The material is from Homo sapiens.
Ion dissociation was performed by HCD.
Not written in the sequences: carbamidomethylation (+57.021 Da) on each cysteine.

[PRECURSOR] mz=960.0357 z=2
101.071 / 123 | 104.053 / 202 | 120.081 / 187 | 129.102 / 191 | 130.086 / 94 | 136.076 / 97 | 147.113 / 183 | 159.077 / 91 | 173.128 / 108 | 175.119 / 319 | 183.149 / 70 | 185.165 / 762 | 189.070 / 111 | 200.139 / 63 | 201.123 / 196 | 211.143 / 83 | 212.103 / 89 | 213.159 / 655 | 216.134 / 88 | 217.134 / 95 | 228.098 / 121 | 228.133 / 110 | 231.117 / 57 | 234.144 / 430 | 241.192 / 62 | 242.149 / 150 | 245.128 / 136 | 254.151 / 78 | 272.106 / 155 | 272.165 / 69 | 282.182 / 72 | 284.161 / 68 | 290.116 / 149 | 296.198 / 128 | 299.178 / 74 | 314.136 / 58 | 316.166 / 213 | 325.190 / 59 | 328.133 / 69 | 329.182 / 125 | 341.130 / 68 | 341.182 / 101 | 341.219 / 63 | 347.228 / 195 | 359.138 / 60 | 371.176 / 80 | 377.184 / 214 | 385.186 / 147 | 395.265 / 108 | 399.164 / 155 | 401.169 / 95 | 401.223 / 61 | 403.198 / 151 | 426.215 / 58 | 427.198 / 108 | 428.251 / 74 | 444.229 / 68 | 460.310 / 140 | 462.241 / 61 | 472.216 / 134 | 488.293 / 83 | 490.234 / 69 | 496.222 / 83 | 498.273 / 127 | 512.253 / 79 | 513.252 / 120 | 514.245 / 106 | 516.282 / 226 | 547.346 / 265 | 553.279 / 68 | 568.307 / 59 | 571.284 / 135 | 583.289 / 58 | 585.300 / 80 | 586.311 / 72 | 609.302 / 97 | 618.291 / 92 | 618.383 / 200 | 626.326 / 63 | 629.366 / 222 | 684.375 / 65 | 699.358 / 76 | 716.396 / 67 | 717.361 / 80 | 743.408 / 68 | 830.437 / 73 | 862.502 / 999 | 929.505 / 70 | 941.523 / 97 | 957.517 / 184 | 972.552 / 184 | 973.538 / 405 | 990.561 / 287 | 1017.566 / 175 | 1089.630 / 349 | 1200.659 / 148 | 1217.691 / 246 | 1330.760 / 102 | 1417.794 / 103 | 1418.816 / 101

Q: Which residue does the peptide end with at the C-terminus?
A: The residue is lysine (K).

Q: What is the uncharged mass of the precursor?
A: With 1.00728 as the proton mass, (m/z − 1.00728) × 2 = 1918.057 Da.

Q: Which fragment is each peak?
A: 101.07 is imm. Q, 104.05 is imm. M, 120.08 is imm. F, 129.10 is y1-H2O+, 130.09 is y1-NH3+, 147.11 is y1+, 159.08 is GT internal, 173.13 is SL-CO internal, 185.17 is a2+, 189.07 is MG internal, 200.14 is QV-CO internal, 201.12 is SL internal, 213.16 is b2+, 216.13 is y2-H2O+, 217.13 is PF-CO internal, 228.13 is QV internal, 231.12 is VM internal, 234.14 is y2+, 242.15 is LQ internal, 245.13 is PF internal, 272.11 is MGT-H2O internal, 290.12 is MGT internal, 316.17 is PFA internal, 329.18 is SLQ internal, 341.22 is LQV internal, 347.23 is y3+, 401.22 is b4+, 403.20 is PFAS internal, 428.25 is SLQV internal, 460.31 is y4+, 516.28 is PFASL internal, 547.35 is y5+, 571.28 is b6-H2O+, 618.38 is y6+, 629.37 is PFASLI internal, 684.38 is b7-H2O+, 830.44 is b8+, 862.50 is y8+, 929.51 is b9+, 972.55 is y9-H2O+, 973.54 is y9-NH3+, 990.56 is y9+, 1089.63 is y10+, 1200.66 is y11-NH3+, 1217.69 is y11+, 1330.76 is y12+, 1417.79 is y13+

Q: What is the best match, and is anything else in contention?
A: LVMGTSLQVQPFASLISK [very high, 99%]

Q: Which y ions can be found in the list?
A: y1, y2, y3, y4, y5, y6, y8, y9, y10, y11, y12 and y13.

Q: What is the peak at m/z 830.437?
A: The identity of the m/z 830.437 peak is b8+: the first 8 residues (LVMGTSLQ), charge 1+.

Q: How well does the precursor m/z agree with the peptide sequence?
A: Calculated m/z: 960.0372; error: -1.5 ppm.